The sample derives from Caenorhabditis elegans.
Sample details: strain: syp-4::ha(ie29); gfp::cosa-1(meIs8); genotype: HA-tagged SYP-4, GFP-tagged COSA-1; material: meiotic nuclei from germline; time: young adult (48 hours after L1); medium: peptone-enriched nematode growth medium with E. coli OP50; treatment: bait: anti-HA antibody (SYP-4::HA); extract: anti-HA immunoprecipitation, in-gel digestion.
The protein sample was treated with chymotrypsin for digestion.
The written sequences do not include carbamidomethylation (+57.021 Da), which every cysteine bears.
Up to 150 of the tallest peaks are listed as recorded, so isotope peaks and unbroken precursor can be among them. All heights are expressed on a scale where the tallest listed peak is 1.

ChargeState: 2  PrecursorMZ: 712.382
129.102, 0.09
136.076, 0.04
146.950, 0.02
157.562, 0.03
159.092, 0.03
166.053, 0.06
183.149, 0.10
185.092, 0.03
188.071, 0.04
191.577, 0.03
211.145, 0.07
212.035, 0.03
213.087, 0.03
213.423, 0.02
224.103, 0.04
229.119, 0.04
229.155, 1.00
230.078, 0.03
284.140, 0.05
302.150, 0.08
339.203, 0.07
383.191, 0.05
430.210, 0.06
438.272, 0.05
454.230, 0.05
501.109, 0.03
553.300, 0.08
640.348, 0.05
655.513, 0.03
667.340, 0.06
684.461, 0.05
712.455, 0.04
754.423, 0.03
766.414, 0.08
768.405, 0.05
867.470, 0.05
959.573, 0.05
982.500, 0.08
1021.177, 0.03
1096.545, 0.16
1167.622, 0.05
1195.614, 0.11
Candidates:
  KWDPLQVDNVPL | 0.99
Calculated mass: 1422.7507 Da; Matched intensity: 69%; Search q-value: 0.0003; Source protein: Probable peptide chain release factor 1, mitochondrial (mtrf-1L, O44568); Taxon: Caenorhabditis elegans; Precursor neutral mass: 1422.749 Da; Stretches of unproven order: K1-D3, P4-L5, P11-L12
Peak labels:
y2	229.155
b9	1096.545
b10	1195.614
int(PLQVD)	553.300
b8	982.500
y7-H2O	766.414
int(PLQ)	339.203
y2-H2O	211.145
int(PLQVDN)	667.340
b3	430.210
b5	640.348
b6	768.405
b7	867.470
int(PLQV)	438.272
a10	1167.622
int(DPLQ)	454.230
int(DP)	213.087
W immonium	159.092
int(DN)	230.078
int(DP-CO)	185.092